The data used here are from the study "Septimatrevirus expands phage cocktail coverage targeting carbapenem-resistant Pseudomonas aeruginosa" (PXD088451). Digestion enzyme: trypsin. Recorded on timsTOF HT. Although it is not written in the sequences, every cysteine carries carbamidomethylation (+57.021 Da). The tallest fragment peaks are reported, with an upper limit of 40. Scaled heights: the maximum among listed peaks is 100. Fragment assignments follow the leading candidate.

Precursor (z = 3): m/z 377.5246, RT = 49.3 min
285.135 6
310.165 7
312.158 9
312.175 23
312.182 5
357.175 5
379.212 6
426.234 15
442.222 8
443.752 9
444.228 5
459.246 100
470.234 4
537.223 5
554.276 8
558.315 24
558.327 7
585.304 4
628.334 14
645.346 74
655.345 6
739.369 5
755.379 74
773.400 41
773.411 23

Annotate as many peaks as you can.
312.175 -> y_2; 459.246 -> y_3; 558.315 -> y_4; 645.346 -> y_5; 773.411 -> y_6; 443.752 -> y_7++; 442.222 -> y_3-NH3; 285.135 -> internal FH; 357.175 -> internal DIQ

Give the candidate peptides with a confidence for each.
EDIQSVFHR
Confidence in the match: 0.99
Also possible: -